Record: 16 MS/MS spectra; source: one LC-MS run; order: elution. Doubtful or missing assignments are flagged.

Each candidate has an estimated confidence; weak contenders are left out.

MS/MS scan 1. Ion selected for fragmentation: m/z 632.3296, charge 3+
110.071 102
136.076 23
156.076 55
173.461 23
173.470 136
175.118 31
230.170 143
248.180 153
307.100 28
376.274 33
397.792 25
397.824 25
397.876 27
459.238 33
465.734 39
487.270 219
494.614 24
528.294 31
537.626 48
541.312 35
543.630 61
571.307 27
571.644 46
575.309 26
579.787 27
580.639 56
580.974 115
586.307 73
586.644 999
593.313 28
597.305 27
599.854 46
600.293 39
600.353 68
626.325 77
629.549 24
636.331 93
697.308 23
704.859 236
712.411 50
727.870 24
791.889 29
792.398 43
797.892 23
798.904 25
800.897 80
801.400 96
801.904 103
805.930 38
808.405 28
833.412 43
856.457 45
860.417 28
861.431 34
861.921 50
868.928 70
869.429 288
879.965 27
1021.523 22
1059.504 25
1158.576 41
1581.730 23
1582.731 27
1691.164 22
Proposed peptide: [TMT6plex]-AADLHVEK[TMT6plex]HEEH plus a sodium ion in place of a proton (+21.982 Da), site not determined
Chance of being right: 90%
Could also be: nothing close
Measured neutral mass: 1893.967 Da
Peak labels: 156.076 y1 +H | 307.100 y2 +E[Cation:Na] | 465.734 y5^2 +K[TMT6plex]HE | 1059.504 y6 +E | 1158.576 y7 +V | 579.787 y7^2 | 704.859 y9^2 +LH | 797.892 y11^2 +AD | 487.270 b3 +[TMT6plex]-AAD | 600.353 b4 +L | 626.325 precursor-18^3 | 110.071 imm(H) | 230.170 whole tag

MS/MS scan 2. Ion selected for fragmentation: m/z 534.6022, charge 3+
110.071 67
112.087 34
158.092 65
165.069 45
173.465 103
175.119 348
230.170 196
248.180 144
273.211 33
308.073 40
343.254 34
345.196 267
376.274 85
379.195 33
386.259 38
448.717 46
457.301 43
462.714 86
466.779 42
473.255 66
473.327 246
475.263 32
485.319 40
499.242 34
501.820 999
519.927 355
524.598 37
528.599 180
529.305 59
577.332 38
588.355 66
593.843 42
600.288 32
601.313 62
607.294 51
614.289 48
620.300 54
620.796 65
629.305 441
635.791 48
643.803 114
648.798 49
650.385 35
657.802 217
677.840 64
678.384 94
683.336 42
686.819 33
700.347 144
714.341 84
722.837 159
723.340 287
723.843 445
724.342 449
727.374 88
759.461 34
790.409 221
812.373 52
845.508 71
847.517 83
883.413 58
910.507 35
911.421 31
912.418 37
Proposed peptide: [TMT6plex]-DQQTAETTTSLR + a sodium ion in place of a proton (+21.982 Da) (site open)
Chance of being right: 90%
Could also be: nothing close
Measured neutral mass: 1600.785 Da
Peak labels: 175.119 y1 +R | 577.332 y5 | 629.305 y11^2 | 345.196 b1 +[TMT6plex]-D | 473.255 b2 +Q | 601.313 b3 +Q | 158.092 y1-17 | 812.373 y7-17 | 883.413 y8-17 | 620.300 y11-18^2 | 620.796 y11-17^2 | 528.599 precursor-18^3 | 112.087 imm(R-17) | 230.170 whole tag

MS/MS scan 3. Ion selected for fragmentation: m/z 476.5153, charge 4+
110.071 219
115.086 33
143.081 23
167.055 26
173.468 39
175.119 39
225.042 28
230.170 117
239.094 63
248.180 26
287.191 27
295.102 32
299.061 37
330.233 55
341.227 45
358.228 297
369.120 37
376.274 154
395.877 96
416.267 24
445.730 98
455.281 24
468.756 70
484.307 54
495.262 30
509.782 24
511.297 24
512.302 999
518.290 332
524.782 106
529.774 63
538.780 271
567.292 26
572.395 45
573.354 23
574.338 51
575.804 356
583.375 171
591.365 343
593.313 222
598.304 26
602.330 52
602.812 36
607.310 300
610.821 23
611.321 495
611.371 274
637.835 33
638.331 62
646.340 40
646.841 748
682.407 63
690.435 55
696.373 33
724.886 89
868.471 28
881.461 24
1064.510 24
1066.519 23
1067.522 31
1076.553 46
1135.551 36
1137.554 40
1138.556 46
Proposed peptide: no confident match
Measured neutral mass: 1902.032 Da

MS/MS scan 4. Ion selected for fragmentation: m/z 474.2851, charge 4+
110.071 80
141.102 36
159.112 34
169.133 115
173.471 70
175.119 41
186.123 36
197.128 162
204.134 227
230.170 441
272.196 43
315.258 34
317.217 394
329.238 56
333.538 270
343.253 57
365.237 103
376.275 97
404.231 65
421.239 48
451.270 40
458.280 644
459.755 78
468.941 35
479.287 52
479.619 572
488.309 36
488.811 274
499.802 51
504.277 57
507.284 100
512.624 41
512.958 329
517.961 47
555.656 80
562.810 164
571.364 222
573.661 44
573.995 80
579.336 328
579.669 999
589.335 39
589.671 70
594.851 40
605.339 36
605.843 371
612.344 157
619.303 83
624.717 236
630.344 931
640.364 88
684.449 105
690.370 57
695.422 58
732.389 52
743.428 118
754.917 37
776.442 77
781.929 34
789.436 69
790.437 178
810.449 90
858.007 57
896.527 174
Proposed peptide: unidentified
Measured neutral mass: 1893.111 Da

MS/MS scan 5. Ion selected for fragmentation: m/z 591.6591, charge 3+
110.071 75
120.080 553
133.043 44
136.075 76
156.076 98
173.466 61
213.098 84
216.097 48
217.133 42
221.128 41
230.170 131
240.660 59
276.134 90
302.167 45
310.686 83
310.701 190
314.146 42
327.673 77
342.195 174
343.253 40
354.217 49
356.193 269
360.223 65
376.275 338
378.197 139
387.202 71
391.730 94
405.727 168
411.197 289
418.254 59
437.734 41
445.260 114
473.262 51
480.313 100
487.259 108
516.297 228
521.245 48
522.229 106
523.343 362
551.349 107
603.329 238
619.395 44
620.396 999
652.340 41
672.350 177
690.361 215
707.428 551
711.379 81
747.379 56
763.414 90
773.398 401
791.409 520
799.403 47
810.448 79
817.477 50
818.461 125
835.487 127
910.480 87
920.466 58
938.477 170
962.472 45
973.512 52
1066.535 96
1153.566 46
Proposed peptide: [TMT6plex]-GSAASSTFQSPFK[TMT6plex]
Chance of being right: 99%
Could also be: nothing close
Mods: a TMT 6/10/11-plex tag on the N-terminus and a TMT 6/10/11-plex tag on K13; Error: +2.5 ppm; Measured neutral mass: 1771.955 Da
Peak labels: 376.275 y1 +K[TMT6plex] | 523.343 y2 +F | 620.396 y3 +P | 310.701 y3^2 | 707.428 y4 +S | 354.217 y4^2 | 835.487 y5 +Q | 445.260 b3 +[TMT6plex]-GSA | 516.297 b4 +A | 603.329 b5 +S | 690.361 b6 +S | 791.409 b7 +T | 938.477 b8 +F | 1066.535 b9 +Q | 1153.566 b10 +S | 817.477 y5-18 | 818.461 y5-17 | 672.350 b6-18 | 773.398 b7-18 | 920.466 b8-18 | 763.414 a7 | 910.480 a8 | 216.097 int. QS | 276.134 int. FQ | 120.080 imm(F) | 230.170 whole tag

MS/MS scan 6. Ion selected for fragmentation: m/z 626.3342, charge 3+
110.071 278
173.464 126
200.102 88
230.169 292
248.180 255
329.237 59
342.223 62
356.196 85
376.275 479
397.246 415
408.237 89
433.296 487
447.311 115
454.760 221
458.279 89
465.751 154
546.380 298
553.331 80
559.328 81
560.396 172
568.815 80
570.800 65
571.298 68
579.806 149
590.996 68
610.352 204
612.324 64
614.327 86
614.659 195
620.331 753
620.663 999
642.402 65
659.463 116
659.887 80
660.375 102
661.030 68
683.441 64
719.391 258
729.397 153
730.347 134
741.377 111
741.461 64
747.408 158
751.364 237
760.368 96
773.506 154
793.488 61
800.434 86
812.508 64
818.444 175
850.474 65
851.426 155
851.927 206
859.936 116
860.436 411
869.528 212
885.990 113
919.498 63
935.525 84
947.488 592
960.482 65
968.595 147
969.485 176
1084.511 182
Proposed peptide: [TMT6plex]-VAFGDIDDFNRK[TMT6plex] with a sodium ion in place of a proton (+21.982 Da); the site is not settled
Chance of being right: 40%
Could also be: nothing close
Measured neutral mass: 1875.981 Da
Peak labels: 376.275 y1 +K[TMT6plex] | 793.488 y4 +FNR | 397.246 y4^2 | 454.760 y5^2 +D | 579.806 y7^2 +ID[Cation:Na] | 329.237 b1 +[TMT6plex]-V | 719.391 b5 | 969.485 b7 +ID[Cation:Na] | 1084.511 b8 +D | 751.364 b11^2 +FNR | 570.800 y7-18^2 | 571.298 y7-17^2 | 620.331 precursor-18^3 | 620.663 precursor-17^3 | 230.169 whole tag

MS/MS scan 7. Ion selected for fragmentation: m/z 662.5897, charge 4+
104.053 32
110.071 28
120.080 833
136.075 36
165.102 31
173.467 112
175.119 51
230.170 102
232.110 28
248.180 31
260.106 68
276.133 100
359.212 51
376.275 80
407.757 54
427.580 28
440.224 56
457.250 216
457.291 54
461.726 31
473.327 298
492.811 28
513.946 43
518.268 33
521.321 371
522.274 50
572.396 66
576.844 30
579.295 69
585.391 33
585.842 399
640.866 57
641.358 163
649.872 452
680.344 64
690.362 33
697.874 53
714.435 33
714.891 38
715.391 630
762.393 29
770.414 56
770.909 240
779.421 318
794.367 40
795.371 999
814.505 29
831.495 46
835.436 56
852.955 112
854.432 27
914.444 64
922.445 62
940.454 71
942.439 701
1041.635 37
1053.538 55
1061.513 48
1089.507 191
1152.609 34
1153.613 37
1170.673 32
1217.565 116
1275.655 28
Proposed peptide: [TMT6plex]-EYGTDFFQMQEGAVK[TMT6plex]PGQR with an M+1 precursor
Chance of being right: 99%
Could also be: nothing close
Mods: a TMT 6/10/11-plex tag on the N-terminus and a TMT 6/10/11-plex tag on K15; Measured neutral mass: 2646.330 Da (M+1 peak)
Peak labels: 175.119 y1 +R | 457.250 y4 +PGQ | 814.505 y5 +K[TMT6plex] | 407.757 y5^2 | 457.291 y6^2 +V | 492.811 y7^2 +A | 1041.635 y8 +G | 521.321 y8^2 | 1170.673 y9 +E | 585.842 y9^2 | 649.872 y10^2 +Q | 715.391 y11^2 +M | 779.421 y12^2 +Q | 852.955 y13^2 +F | 359.212 b1 +[TMT6plex]-E | 522.274 b2 +Y | 579.295 b3 +G | 680.344 b4 +T | 795.371 b5 +D | 942.439 b6 +F | 1089.507 b7 +F | 1217.565 b8 +Q | 440.224 y4-17 | 640.866 y10-18^2 | 641.358 y10-17^2 | 770.414 y12-18^2 | 770.909 y12-17^2 | 914.444 a6 | 1061.513 a7 | 232.110 int. QM-28 | 260.106 int. QM | 276.133 int. FQ | 585.391 int. GAVK[TMT6plex] | 104.053 imm(M) | 120.080 imm(F) | 136.075 imm(Y) | 230.170 whole tag

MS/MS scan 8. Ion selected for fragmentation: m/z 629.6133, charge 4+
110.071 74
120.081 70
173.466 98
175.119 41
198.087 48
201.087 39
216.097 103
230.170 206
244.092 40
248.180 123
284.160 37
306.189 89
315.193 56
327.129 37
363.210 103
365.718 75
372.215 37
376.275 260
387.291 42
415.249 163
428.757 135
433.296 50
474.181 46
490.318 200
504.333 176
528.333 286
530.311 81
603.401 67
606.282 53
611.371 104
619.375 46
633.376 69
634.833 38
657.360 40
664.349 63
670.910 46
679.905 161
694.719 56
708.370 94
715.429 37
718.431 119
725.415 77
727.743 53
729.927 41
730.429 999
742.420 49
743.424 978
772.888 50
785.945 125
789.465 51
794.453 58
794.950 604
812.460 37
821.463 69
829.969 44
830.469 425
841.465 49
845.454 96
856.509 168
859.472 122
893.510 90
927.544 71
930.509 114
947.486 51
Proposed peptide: [TMT6plex]-NALTNLAE[Carbamidomethyl]TVK[TMT6plex]DPEQK[TMT6plex]
Chance of being right: 40%
Could also be: [TMT6plex]-NALTNLAETVK[TMT6plex]D[Carbamidomethyl]PEQK[TMT6plex], 20%
Measured neutral mass: 2514.424 Da
Peak labels, taking the likeliest candidate: 376.275 y1 +K[TMT6plex] | 504.333 y2 +Q | 633.376 y3 +E | 730.429 y4 +P | 365.718 y4^2 | 845.454 y5 +D | 794.950 y9^2 | 830.469 y10^2 +A | 415.249 b2 +[TMT6plex]-NA | 528.333 b3 +L | 743.424 b5 +TN | 856.509 b6 +L | 927.544 b7 +A | 893.510 b12^2 | 785.945 y9-18^2 | 821.463 y10-18^2 | 611.371 b4-18 | 725.415 b5-18 | 715.429 a5 | 198.087 int. TN-18 | 216.097 int. TN | 230.170 whole tag

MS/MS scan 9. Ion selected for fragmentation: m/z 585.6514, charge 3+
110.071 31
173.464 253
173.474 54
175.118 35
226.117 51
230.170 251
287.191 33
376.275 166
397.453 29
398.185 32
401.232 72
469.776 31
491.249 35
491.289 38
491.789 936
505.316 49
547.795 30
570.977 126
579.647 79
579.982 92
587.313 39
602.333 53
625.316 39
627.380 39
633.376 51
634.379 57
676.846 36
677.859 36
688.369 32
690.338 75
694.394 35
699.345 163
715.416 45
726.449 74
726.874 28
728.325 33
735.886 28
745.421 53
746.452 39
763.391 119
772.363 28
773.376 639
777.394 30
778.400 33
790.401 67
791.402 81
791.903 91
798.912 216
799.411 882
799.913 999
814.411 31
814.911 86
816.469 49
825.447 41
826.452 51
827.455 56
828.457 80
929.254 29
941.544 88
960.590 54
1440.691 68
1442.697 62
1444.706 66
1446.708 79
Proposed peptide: [TMT6plex]-GNWADLTLQEK[TMT6plex] with a sodium ion in place of a proton (+21.982 Da) (unlocalised)
Chance of being right: 40%
Could also be: nothing close
Measured neutral mass: 1753.932 Da
Peak labels: 376.275 y1 +K[TMT6plex] | 505.316 y2 +E | 633.376 y3 +Q | 746.452 y4 +L | 960.590 y6 +LT | 677.859 y9^2 +WAD[Cation:Na] | 287.191 b1 +[TMT6plex]-G | 401.232 b2 +N | 587.313 b3 +W | 579.647 precursor-18^3 | 230.170 whole tag | 579.982 precursor-18^3+i

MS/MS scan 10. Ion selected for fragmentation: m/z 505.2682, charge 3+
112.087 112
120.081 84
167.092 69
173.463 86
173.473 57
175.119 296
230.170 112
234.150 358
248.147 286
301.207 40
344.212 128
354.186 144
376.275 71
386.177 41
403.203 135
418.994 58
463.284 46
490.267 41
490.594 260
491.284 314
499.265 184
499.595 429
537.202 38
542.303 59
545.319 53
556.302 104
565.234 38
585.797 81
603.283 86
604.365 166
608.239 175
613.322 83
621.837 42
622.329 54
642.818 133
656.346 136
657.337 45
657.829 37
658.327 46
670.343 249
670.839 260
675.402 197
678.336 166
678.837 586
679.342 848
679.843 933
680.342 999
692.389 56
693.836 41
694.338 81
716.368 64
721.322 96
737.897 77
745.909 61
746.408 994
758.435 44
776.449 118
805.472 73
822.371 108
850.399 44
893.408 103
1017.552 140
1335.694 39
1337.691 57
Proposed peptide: [TMT6plex]-NFLATLAENNR with a sodium ion in place of a proton (+21.982 Da) (unlocalised)
Chance of being right: 90%
Could also be: nothing close
Measured neutral mass: 1512.783 Da
Peak labels: 175.119 y1 +R | 403.203 y3 +NN | 585.797 y10^2 | 344.212 b1 +[TMT6plex]-N | 491.284 b2 +F | 604.365 b3 +L | 675.402 b4 +A | 776.449 b5 +T | 386.177 y3-17 | 537.202 y4-17 | 608.239 y5-17 | 721.322 y6-17 | 822.371 y7-17 | 893.408 y8-17 | 758.435 b5-18 | 463.284 a2 | 499.265 precursor-18^3 | 499.595 precursor-17^3 | 112.087 imm(R-17) | 120.081 imm(F) | 230.170 whole tag

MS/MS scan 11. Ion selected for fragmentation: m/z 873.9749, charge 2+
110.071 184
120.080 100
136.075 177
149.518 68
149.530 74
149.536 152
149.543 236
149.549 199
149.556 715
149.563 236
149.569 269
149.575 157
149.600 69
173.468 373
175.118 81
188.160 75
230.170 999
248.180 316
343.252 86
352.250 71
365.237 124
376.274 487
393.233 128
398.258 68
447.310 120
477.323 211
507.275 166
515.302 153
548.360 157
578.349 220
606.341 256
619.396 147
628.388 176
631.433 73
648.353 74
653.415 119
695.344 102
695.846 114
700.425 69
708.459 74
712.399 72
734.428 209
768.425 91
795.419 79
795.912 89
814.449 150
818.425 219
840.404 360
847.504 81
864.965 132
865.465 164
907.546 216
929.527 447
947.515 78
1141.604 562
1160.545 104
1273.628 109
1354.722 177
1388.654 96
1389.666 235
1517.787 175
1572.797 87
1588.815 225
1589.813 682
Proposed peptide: [TMT6plex]-YNVPDFEAIAK[TMT6plex] plus a sodium ion in place of a proton (+21.982 Da), site not determined
Chance of being right: 90%
Could also be: nothing close
Measured neutral mass: 1745.935 Da
Peak labels: 376.274 y1 +K[TMT6plex] | 447.310 y2 +A | 631.433 y4 +AI | 907.546 y6 +FE | 1141.604 y8 +PD[Cation:Na] | 1354.722 y10 +NV | 393.233 b1 +[TMT6plex]-Y | 507.275 b2 +N | 606.341 b3 +V | 840.404 b5 +PD[Cation:Na] | 365.237 a1 | 578.349 a3 | 864.965 precursor-18^2 | 865.465 precursor-17^2 | 120.080 imm(F) | 136.075 imm(Y) | 230.170 whole tag

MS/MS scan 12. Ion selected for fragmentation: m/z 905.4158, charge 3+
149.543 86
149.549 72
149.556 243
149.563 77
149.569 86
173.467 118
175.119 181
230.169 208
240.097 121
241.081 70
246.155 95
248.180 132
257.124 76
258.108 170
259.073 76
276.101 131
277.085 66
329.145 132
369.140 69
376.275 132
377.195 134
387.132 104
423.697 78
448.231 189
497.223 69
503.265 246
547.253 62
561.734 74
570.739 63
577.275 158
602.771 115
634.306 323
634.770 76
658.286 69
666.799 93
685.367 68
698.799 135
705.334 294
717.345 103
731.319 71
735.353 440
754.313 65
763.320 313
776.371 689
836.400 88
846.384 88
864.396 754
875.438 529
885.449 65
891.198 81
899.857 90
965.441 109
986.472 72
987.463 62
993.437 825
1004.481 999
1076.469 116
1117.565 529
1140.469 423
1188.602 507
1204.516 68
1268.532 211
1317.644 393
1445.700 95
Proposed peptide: [TMT6plex]-SADMTEEM[Oxidation]QQEAIEVAQEAMAR with an M+1 precursor
Chance of being right: 99%
Could also be: nothing close
Mods: a TMT 6/10/11-plex tag on the N-terminus and oxidation on M8; Measured neutral mass: 2713.226 Da (M+1 peak)
Peak labels: 175.119 y1 +R | 246.155 y2 +A | 377.195 y3 +M | 448.231 y4 +A | 577.275 y5 +E | 705.334 y6 +Q | 776.371 y7 +A | 875.438 y8 +V | 1004.481 y9 +E | 1117.565 y10 +I | 1188.602 y11 +A | 1317.644 y12 +E | 1445.700 y13 +Q | 503.265 b3 +[TMT6plex]-SAD | 634.306 b4 +M | 735.353 b5 +T | 864.396 b6 +E | 993.437 b7 +E | 1140.469 b8 +M[Oxidation] | 1268.532 b9 +Q | 986.472 y9-18 | 987.463 y9-17 | 717.345 b5-18 | 846.384 b6-18 | 1076.469 b8-64 | 836.400 a6 | 965.441 a7 | 240.097 int. QE-18 | 257.124 int. QQ | 258.108 int. QE | 259.073 int. EM[Oxidation]-18 | 276.101 int. M[Oxidation]Q | 277.085 int. EM[Oxidation] | 329.145 int. QEA | 230.169 whole tag

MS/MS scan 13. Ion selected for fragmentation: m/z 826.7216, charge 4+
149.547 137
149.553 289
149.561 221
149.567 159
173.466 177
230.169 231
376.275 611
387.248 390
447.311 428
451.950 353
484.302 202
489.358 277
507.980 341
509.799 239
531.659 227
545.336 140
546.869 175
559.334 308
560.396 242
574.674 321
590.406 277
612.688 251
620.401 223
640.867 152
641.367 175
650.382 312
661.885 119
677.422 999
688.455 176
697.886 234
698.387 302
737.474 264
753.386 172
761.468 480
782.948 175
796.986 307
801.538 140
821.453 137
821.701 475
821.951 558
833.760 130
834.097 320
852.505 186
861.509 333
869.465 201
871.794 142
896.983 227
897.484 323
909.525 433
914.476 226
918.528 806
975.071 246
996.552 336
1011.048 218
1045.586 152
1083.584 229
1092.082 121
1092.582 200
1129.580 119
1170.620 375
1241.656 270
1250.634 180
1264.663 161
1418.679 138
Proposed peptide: [TMT6plex]-K[TMT6plex]VGHVLFNPAAENILASSSGDFTLK[TMT6plex] with an M+1 precursor
Chance of being right: 99%
Could also be: nothing close
Mods: a TMT 6/10/11-plex tag on the N-terminus, a TMT 6/10/11-plex tag on K1 and a TMT 6/10/11-plex tag on K25; Measured neutral mass: 3302.857 Da (M+1 peak)
Peak labels: 376.275 y1 +K[TMT6plex] | 489.358 y2 +L | 590.406 y3 +T | 737.474 y4 +F | 852.505 y5 +D | 909.525 y6 +G | 996.552 y7 +S | 1083.584 y8 +S | 1170.620 y9 +S | 1241.656 y10 +A | 546.869 b6^2 | 620.401 b7^2 +F | 677.422 b8^2 +N | 451.950 b8^3 | 484.302 b9^3 +P | 761.468 b10^2 +A | 507.980 b10^3 | 796.986 b11^2 +A | 531.659 b11^3 | 861.509 b12^2 +E | 574.674 b12^3 | 918.528 b13^2 +N | 612.688 b13^3 | 975.071 b14^2 +I | 650.382 b14^3 | 230.169 whole tag

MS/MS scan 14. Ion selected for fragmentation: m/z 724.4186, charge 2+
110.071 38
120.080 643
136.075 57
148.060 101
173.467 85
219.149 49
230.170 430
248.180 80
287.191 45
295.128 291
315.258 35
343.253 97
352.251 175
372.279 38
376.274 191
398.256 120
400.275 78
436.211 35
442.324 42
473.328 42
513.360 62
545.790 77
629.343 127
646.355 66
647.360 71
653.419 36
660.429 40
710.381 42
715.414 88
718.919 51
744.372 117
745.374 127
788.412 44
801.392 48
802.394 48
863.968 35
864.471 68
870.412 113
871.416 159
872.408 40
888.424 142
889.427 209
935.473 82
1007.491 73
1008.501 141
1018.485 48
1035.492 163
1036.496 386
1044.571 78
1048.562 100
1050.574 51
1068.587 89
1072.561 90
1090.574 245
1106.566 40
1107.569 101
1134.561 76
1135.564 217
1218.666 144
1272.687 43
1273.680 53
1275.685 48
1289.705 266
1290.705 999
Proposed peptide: [TMT6plex]-GLLFFNEK[TMT6plex] with a sodium ion in place of a proton (+21.982 Da) (unlocalised)
Chance of being right: 60%
Could also be: nothing close
Measured neutral mass: 1446.823 Da
Peak labels: 376.274 y1 +K[TMT6plex] | 788.412 y4 +FNE[Cation:Na] | 935.473 y5 +F | 1048.562 y6 +L | 287.191 b1 +[TMT6plex]-G | 400.275 b2 +L | 513.360 b3 +L | 660.429 b4 +F | 1072.561 b7 +FNE[Cation:Na] | 372.279 a2 | 1044.571 a7 | 715.414 precursor-18^2 | 120.080 imm(F) | 230.170 whole tag

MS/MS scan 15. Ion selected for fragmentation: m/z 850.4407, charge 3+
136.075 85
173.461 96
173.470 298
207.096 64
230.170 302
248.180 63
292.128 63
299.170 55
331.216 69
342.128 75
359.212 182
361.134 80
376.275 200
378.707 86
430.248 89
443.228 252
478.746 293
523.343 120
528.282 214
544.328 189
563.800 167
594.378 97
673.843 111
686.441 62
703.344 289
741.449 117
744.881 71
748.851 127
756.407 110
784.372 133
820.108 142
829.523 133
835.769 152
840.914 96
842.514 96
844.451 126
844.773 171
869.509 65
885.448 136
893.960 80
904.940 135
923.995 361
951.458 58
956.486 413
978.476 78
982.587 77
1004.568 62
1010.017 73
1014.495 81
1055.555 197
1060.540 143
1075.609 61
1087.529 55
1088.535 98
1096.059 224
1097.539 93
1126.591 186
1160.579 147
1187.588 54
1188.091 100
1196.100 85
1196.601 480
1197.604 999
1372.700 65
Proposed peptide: not identified
Measured neutral mass: 2548.300 Da

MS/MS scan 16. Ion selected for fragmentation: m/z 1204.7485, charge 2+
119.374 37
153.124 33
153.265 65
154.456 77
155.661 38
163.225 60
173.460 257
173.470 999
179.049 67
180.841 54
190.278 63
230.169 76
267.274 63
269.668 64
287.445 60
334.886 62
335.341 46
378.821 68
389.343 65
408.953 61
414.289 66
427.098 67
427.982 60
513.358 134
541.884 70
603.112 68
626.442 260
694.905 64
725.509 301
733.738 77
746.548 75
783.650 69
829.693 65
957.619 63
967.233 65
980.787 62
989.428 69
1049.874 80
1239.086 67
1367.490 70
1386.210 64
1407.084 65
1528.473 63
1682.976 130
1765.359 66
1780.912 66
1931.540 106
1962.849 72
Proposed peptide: [TMT6plex]-AIVLVPTAELVDQVLAVAK[TMT6plex] with an M+1 precursor
Chance of being right: 80%
Could also be: nothing close
Measured neutral mass: 2407.482 Da (M+1 peak)
Peak labels: 957.619 y7 | 1682.976 y14 | 414.289 b2 +[TMT6plex]-AI | 513.358 b3 +V | 626.442 b4 +L | 725.509 b5 +V | 230.169 whole tag

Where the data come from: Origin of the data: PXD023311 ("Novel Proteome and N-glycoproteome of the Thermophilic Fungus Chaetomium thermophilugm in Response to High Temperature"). The material is from Thermochaetoides thermophila. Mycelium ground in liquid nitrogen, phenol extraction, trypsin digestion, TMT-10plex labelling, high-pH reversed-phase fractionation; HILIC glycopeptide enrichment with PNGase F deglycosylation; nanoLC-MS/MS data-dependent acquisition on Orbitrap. Sample details: strain: CGMCC 3.17990; material: mycelium; medium: CCM medium; time: 3 days growth; temperature: 30, 50 and 55 °C mixed in one TMT set; fraction: 3. Digestion protease: trypsin. Tandem mass spectra were obtained on Q Exactive Plus by means of HCD fragmentation.